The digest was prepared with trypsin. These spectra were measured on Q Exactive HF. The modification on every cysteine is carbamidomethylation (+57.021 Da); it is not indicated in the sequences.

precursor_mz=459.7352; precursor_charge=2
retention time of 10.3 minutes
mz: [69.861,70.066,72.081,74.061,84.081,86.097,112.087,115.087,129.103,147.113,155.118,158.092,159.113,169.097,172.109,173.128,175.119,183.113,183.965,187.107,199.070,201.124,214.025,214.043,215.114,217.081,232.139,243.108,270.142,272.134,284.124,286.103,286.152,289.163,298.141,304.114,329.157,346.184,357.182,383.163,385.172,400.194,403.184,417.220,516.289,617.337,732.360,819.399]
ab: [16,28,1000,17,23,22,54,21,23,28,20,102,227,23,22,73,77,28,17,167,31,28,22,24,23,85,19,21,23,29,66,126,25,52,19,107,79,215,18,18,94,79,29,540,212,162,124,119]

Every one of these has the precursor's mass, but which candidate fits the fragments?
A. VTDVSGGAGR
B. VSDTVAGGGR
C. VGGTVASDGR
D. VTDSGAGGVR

Best fit: B
Ion types: b and y; matched: 5 for A, 11 for B, 3 for C and 5 for D.

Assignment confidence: 0.99
Matched peaks: 72.081: immonium V, 74.061: immonium T, 112.087: immonium R-NH3, 158.092: y1-NH3, 159.113: a2, 169.097: b2-H2O, 173.128: internal-TV-CO, 175.119: y1, 183.113: internal-TV-H2O, 187.107: b2, 199.070: internal-DT-H2O, 201.124: internal-TV, 215.114: y2-NH3, 217.081: internal-DT, 232.139: y2, 243.108: internal-AGGG, 272.134: y3-NH3, 284.124: b3-H2O, 286.103: internal-SDT-H2O, 289.163: y3, 304.114: internal-SDT, 329.157: y4-NH3, 346.184: y4, 385.172: b4-H2O, 400.194: y5-NH3, 403.184: b4, 417.220: y5, 516.289: y6, 617.337: y7, 732.360: y8, 819.399: y9